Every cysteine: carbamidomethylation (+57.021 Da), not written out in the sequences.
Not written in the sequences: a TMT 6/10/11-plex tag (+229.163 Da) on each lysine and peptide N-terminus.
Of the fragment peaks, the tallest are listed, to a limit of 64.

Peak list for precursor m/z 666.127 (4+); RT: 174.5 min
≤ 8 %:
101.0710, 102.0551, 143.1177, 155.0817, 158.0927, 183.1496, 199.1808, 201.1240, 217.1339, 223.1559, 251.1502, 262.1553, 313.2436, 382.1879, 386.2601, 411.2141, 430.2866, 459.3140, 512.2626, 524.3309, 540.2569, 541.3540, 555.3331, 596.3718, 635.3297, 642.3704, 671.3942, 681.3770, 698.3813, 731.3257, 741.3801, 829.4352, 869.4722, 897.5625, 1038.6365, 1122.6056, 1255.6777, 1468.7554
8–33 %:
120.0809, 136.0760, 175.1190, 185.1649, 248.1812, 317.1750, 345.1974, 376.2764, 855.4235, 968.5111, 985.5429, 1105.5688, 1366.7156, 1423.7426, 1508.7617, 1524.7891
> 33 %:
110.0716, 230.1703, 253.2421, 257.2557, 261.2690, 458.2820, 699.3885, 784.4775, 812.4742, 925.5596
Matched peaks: Imm-H = 110.0716, Imm-F = 120.0809, internal GP = 155.0817, y1-NH3 = 158.0927, y1 = 175.1190, internal VT = 201.1240, internal HL-CO = 223.1559, whole tag = 230.1703, internal HL = 251.1502, b1 = 345.1974, internal PFH = 382.1879, a2 = 430.2866, b2 = 458.2820, internal FHLN = 512.2626, y4-NH3 = 524.3309, y4 = 541.3540, b3 = 555.3331, y10++ = 635.3297, b4 = 642.3704, a5 = 671.3942, b5-H2O = 681.3770, b5 = 699.3885, y6-NH3 = 741.3801, a6 = 784.4775, b6 = 812.4742, y7-NH3 = 855.4235, a7 = 897.5625, b7 = 925.5596, y8-NH3 = 968.5111, y8 = 985.5429, b8 = 1038.6365, y9-NH3 = 1105.5688, y9 = 1122.6056, y11 = 1366.7156, y12 = 1423.7426, y13 = 1524.7891
Match: DLPSGLLLVTGPFHLNGCPLRR, probability 99%
Bonds covered: 16 of 21 | Observed mass: 2660.479 Da | Residues the ladder does not order: L15-C18, P19-R21

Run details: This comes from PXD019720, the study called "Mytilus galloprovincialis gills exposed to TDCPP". Biological source: Mytilus galloprovincialis. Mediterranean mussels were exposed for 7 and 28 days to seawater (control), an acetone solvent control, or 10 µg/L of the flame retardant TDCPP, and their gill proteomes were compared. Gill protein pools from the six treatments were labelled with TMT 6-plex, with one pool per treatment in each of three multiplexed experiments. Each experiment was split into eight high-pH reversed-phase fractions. Sample conditions: run type: fraction series; material: gills; mixed conditions: control, solvent control (acetone) and TDCPP 10 µg/L at 7 and 28 days; extract: high pH reversed-phase peptide fraction; fraction: fraction 8. The protease used was trypsin. The experiment used LTQ Orbitrap Elite as its mass spectrometer.